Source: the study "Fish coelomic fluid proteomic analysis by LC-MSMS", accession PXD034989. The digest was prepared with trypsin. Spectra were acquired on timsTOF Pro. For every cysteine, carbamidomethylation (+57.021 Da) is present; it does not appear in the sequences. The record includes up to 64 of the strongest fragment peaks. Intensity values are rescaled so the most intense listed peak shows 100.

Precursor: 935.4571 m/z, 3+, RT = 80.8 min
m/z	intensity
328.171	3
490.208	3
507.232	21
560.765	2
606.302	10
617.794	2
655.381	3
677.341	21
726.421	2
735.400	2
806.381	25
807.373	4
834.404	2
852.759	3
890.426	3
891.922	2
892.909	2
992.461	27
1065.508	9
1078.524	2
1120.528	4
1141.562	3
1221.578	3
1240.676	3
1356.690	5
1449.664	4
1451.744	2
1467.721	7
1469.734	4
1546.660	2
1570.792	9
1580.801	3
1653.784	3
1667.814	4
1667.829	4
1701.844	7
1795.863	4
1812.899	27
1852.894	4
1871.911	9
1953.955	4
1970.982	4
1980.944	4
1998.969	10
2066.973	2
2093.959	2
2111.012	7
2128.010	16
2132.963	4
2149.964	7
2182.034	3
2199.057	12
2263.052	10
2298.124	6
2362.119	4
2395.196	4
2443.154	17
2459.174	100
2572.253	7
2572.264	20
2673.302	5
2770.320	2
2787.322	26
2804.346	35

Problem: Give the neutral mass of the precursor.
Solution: Result 2803.349 Da; calc: (m/z − 1.00728) × 3.

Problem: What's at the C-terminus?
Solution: Arginine (R).

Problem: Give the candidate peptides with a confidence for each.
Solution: {"MTLPVIATHYLDNTNQWEAVGM[Oxidation]QR": 0.99}

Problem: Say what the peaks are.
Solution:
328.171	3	b3-H2O
490.208	3	y4-NH3
507.232	21	y4
560.765	2	y9++
606.302	10	y5
617.794	2	y10++
655.381	3	b6
677.341	21	y6
726.421	2	b7
735.400	2	?
806.381	25	y7
807.373	4	?
834.404	2	b15-NH3++
852.759	3	?
890.426	3	?
891.922	2	?
892.909	2	?
992.461	27	y8
1065.508	9	?
1078.524	2	?
1120.528	4	y9
1141.562	3	?
1221.578	3	y21-NH3++
1240.676	3	b11
1356.690	5	?
1449.664	4	y12
1451.744	2	b13-H2O
1467.721	7	?
1469.734	4	b13
1546.660	2	y13-H2O
1570.792	9	b14
1580.801	3	?
1653.784	3	?
1667.814	4	b15-NH3
1667.829	4	?
1701.844	7	?
1795.863	4	b16-NH3
1812.899	27	b16
1852.894	4	?
1871.911	9	?
1953.955	4	?
1970.982	4	a17
1980.944	4	b17-H2O
1998.969	10	b17
2066.973	2	?
2093.959	2	?
2111.012	7	b18-NH3
2128.010	16	b18
2132.963	4	y18-NH3
2149.964	7	y18
2182.034	3	b19-NH3
2199.057	12	b19
2263.052	10	y19
2298.124	6	b20
2362.119	4	y20
2395.196	4	?
2443.154	17	?
2459.174	100	y21
2572.253	7	?
2572.264	20	y22
2673.302	5	y23
2770.320	2	?
2787.322	26	?
2804.346	35	p